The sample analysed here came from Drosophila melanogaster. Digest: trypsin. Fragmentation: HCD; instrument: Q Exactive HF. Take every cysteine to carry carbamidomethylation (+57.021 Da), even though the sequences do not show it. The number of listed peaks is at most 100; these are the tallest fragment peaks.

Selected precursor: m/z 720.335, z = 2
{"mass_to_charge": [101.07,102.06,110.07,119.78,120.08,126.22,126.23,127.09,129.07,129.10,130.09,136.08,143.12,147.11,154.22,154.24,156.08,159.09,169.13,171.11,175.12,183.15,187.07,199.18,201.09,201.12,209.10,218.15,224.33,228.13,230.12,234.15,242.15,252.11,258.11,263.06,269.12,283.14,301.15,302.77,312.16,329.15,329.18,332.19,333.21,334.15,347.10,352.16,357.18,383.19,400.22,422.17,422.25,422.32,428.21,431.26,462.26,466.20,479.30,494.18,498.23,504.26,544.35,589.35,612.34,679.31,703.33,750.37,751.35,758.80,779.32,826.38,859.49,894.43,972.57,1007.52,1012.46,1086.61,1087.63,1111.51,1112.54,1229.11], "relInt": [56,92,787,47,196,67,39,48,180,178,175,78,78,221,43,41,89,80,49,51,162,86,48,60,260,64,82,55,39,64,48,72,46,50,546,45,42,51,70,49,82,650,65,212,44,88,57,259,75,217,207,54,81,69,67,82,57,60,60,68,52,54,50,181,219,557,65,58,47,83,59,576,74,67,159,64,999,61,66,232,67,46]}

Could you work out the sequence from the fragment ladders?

With m/z 720.335 and charge 2+, the precursor has a neutral mass of 1438.655 Da.

y ions: C-terminus first, starting mass water plus a proton (19.018):
y1 147.11: +128.09 = K
y2 234.15: +87.04 = S
y3 333.21: +99.06 = V
y4 462.26: +129.05 = E
y6 679.31: +217.05 = a mass that would fit C(+57.02) + G
y7 826.38: +147.07 = F
y8 1012.46: +186.08 = W
y9 1111.51: +99.05 = V
How far from the last y ion to MH+? 328.15 = residues left unassigned

b series, N-terminal end first, starting from the mass of a proton (1.007):
b ion 129.07: +128.06 = a mass that would fit Q, or A + G
b ion 258.11: +129.04 = E
b ion 329.15: +71.04 = A
b ion 428.21: +99.06 = V

That gives {128.06}EAVWF{217.05}EVSK; these steps do not settle the rest.

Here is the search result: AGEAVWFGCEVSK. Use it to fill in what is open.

128.06 = AG (calculated 128.059)
217.05 = GC(cam) (calculated 217.052)
The peptide's calculated mass is 1438.655 Da.

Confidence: 0.99
Peak labels:
1012.46 → y8
329.15 → b4
826.38 → y7
679.31 → y6
258.11 → b3
201.09 → EA internal
1111.51 → y9
147.11 → y1
400.22 → a5
120.08 → imm. F
129.07 → b2
129.10 → y1-H2O
130.09 → y1-NH3
102.06 → imm. E
334.15 → WF internal
159.09 → imm. W
143.12 → AV-CO internal
357.18 → GEAV internal
234.15 → y2
301.15 → a4
428.21 → b5
462.26 → y4
347.10 → GCE internal
101.07 → a2
504.26 → AVWF internal
171.11 → AV internal
187.07 → GE internal
230.12 → a3
333.21 → y3
Probable second peptide in the scan: DVHNLTDVLVNAK/2 at m/z 719.39, with y2 218.15, y3 332.19, b3 352.16, y4 431.26, b4 466.20, y8 859.49, b8 894.43, y9 972.57, b9 1007.52, y10 1086.61